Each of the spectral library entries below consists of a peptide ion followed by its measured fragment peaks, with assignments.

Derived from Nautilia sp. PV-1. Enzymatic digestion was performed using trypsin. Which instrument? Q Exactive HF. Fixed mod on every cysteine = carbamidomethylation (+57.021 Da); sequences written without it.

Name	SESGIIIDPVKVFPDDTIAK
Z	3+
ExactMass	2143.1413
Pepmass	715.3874
mass/charge   INTENSITY         ion
    120.081         434  F immonium
    126.055         217
    129.102         459      y1-H2O
    130.086         115      y1-NH3
    136.076         296
    147.113         242          y1
    154.050         193
    171.076         281
    189.087        1000          a2
    199.180         120
    200.139         100      y2-H2O
    213.086          81 internal DP
    217.081         743          b2
    218.150         212          y2
    230.150          87
    258.144         470 internal SGI
    303.326         179
    304.114          81          b3
    325.222          85 internal PVK
    343.124         321      b4-H2O
    371.229         201 internal SGII
    432.281          91          y4
    456.208         106      b5-H2O
    474.218          91          b5
    567.311         100       y10++
    602.821         111
    627.381          94
    665.373         557       y12++
    722.886         281       y13++
    759.387         646          y7
    779.427         199       y14++
    813.442          80
    835.968         451       y15++
    892.512         115       y16++
    906.454         455          y8
    921.019          94       y17++
    964.540         453       y18++
   1005.521         234          y9
   1133.618         114         y10
   1329.735         339         y12
//
Conf.: near certain, 99%

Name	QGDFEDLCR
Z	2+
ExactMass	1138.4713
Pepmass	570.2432
mass/charge   INTENSITY         ion
    101.071          80          a1
    110.072          85
    120.081        1000  F immonium
    129.102         276
    136.076         388
    145.864          76
    147.113         249
    168.077         117      b2-H2O
    175.119         405          y1
    180.614          76
    215.074         180
    215.086         805
    283.104         153      b3-H2O
    303.352          97
    318.123         155      y2-NH3
    335.149         235          y2
    392.145          79 internal DFE
    448.233         486          y3
    561.236         613  prec-H2O++
    563.258         671          y4
    674.237          99      b6-H2O
    674.295          98      y5-H2O
    692.300         549          y5
    839.368         281          y6
    954.390         150          y7
   1011.419         111          y8
//
Conf.: near certain, 99%

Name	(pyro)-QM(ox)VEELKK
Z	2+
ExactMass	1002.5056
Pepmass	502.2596
mass/charge   INTENSITY         ion
    102.055          71  E immonium
    129.102        1000      y1-H2O
    130.086         337      y1-NH3
    136.076         468
    143.082          79
    147.113         570          y1
    149.045          97
    167.055         288
    167.082         338
    173.128          72
    189.087          87
    195.076         407    b2-CH4SO
    201.123          85
    233.128         190
    242.186          95
    259.074         643          b2
    259.090         142
    260.197          92
    275.208         339          y2
    281.050          73
    299.061         701
    303.326         147
    330.147          84          a3
    344.976          98
    347.191          75
    358.162          84 internal VEE
    388.291          98          y3
    415.033         104
    423.186          78    b4-CH4SO
    470.259         584 prec-CH4SO++
    499.325          82      y4-H2O
    517.334         249          y4
    547.298          89
    614.350         103
    646.375         441          y5
    689.344         192
    745.443         313          y6
    788.414         108
    874.171          77
    906.452          67
//
Conf.: near certain, 99%